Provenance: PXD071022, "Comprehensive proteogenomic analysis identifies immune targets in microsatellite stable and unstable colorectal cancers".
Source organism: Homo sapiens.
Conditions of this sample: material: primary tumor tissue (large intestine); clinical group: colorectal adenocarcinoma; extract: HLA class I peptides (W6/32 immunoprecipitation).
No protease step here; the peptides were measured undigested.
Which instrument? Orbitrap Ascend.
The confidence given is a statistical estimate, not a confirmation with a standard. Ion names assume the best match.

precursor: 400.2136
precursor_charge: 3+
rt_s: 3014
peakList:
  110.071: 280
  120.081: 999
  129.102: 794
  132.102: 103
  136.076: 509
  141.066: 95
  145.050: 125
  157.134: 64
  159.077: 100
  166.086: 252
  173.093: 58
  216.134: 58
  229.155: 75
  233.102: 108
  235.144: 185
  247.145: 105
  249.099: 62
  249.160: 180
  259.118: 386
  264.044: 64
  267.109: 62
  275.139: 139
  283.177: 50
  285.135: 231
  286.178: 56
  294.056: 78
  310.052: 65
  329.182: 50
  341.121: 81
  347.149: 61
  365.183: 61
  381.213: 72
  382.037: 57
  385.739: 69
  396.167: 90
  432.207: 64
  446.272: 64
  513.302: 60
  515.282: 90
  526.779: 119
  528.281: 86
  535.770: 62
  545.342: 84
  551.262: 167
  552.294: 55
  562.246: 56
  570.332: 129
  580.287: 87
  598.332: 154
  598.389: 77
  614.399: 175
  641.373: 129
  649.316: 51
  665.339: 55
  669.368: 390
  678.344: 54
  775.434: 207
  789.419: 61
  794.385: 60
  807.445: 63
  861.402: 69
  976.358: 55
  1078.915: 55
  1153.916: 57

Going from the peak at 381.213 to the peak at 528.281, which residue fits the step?
Observed 147.068, residue mass 147.068, matched to phenylalanine (F).

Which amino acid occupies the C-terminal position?
Phenylalanine (F).

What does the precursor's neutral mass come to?
1197.619 Da. Working: subtract the proton mass 1.00728 from the m/z, then multiply by 3.

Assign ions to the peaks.
mz,ion
166.09,y1
381.21,y3
528.28,y4
665.34,y5
794.39,y6
535.77,y8(2+)
275.14,b2-NH3
110.07,H immonium
120.08,F immonium
136.08,Y immonium

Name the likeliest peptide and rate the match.
KYIEHFSKF
How sure: 0.99